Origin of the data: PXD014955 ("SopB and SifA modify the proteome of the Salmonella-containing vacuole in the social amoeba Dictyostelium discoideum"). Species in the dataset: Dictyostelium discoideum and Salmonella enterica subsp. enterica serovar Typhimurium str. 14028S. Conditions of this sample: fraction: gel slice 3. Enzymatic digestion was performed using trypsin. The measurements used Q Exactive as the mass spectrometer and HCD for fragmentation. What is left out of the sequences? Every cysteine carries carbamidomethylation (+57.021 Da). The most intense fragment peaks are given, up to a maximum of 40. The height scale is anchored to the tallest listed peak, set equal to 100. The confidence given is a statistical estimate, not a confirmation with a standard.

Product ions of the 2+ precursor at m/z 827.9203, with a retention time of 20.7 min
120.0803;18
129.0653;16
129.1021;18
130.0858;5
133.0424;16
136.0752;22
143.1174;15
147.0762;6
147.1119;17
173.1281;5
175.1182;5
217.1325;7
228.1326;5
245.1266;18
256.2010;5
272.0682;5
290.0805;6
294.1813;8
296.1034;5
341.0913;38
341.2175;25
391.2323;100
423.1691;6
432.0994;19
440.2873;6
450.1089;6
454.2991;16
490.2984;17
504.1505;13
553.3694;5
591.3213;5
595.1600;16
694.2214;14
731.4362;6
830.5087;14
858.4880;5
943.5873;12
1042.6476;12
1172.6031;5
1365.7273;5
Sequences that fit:
1. ECCYVLVQLVPFK (99%)
Mods: only the fixed ones; Elemental formula: C76H119N17O20S2; Precursor mass error: +0.1 ppm; Share of listed intensity explained: 77%; Bond coverage: 10 of 12; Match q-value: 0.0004; Protein: Neutral alpha-glucosidase AB (modA, Q94502); Protein positions: 153-165; Precursor neutral mass: 1653.826 Da; Stretches of unproven order: E1-C2, Q8-L9
Matched peaks:
  391.2323 y3
  341.2175 int(LVQ)
  136.0752 immonium Y
  432.0994 b3-H2O
  129.1021 y1-H2O
  120.0803 immonium F
  245.1266 int(PF)
  147.1119 y1
  490.2984 y4
  454.2991 int(LVQL)
  595.1600 b4-H2O
  133.0424 immonium C(cam)
  830.5087 y7
  694.2214 b5-H2O
  1042.6476 y9
  943.5873 y8
  294.1813 y2
  217.1325 int(PF-CO)
  731.4362 y6
  290.0805 b2
  450.1089 b3
  423.1691 int(CYV)
  440.2873 int(VLVQ)
  1365.7273 y11
  228.1326 int(VQ)
  130.0858 y1-NH3
  272.0682 b2-H2O